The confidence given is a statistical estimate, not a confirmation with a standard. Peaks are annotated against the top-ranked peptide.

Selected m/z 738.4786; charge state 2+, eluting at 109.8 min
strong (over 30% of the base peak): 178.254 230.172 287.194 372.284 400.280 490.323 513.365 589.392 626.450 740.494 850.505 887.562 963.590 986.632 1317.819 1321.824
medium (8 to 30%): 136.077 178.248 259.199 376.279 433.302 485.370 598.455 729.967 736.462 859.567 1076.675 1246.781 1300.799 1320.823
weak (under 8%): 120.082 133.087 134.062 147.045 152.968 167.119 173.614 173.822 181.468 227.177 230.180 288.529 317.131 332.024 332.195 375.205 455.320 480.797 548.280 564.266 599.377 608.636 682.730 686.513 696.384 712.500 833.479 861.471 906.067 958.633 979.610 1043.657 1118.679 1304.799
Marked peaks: 376.279 y1 +K[+229.1629] | 433.302 y2 +G | 490.323 y3 +G | 589.392 y4 +V | 736.462 y5 +F | 850.505 y6 +N | 963.590 y7 +I | 1076.675 y8 +L | 287.194 b1 +[+229.1629]-G | 400.280 b2 +L | 513.365 b3 +L | 626.450 b4 +I | 740.494 b5 +N | 887.562 b6 +F | 986.632 b7 +V | 1043.657 b8 +G | 833.479 y6-NH3 | 259.199 a1 | 372.284 a2 | 485.370 a3 | 598.455 a4 | 712.500 a5 | 859.567 a6 | 958.633 a7 | 729.967 p-NH3^2 | 227.177 internal LL | 375.205 internal INF | 120.082 imm(F) | 230.172 whole tag
Hits:
1. [+229.1629]-GLLINFVGGK[+229.1629] [very strong, 99%]
Mods: a TMT 6/10/11-plex tag on the N-terminus and a TMT 6/10/11-plex tag on K10; Calculated mass: 1474.9277 Da; Mass error: +10.1 ppm; Bond coverage: 9 of 9; Organism: Desulfitobacterium hafniense; Stretches of unproven order: none

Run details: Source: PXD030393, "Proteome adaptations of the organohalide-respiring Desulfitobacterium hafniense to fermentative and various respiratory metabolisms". The specimen is from Desulfitobacterium hafniense DCB-2. Experimental condition: strain: DCB-2; material: cells; extract: OFF-Gel peptide fraction; fraction: 12. Protein cleavage by trypsin. MS2 spectra: HCD, acquired on Orbitrap Fusion Lumos.